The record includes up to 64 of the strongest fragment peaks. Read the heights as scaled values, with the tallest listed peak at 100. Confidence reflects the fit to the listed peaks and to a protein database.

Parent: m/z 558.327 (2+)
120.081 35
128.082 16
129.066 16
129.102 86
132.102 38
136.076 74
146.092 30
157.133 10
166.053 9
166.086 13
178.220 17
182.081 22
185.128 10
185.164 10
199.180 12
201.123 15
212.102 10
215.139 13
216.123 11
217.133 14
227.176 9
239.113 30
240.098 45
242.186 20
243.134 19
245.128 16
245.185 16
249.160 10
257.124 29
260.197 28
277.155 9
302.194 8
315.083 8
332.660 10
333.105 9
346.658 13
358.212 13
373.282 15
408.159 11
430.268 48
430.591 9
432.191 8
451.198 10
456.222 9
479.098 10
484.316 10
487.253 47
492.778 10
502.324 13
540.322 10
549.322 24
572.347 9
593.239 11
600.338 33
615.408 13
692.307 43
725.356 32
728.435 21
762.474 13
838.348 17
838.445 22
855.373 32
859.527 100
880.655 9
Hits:
1. QQPFLELKI - 0.99
Modifications: none; Formula: C53H86N12O14; Share of listed intensity explained: 48%; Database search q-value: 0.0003; Taxon: Homo sapiens; Measured neutral mass: 1114.639 Da; Order not fixed by the main ion series: none
Peak annotations: 120.081 immonium F | 132.102 y1 | 239.113 b2-H2O | 240.098 b2-NH3 | 242.186 y2-H2O | 257.124 b2 | 260.197 y2 | 358.212 int PFL | 373.282 y3 | 430.268 y7 2+ | 484.316 y4-H2O | 487.253 int PFLE | 492.778 b8 2+ | 502.324 y4 | 549.322 precursor-H2O 2+ | 600.338 int PFLEL | 615.408 y5 | 725.356 b6-H2O | 728.435 int PFLELK | 762.474 y6 | 838.445 b7-H2O | 859.527 y7

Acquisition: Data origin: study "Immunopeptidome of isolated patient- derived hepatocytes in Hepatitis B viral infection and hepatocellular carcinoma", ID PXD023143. In terms of species, the sample is from Homo sapiens. Recorded for this sample: extract: HLA-I bound peptides (immunoprecipitation). No protease step here; the peptides were measured undigested. Recorded with HCD fragmentation (instrument: Orbitrap Fusion Lumos).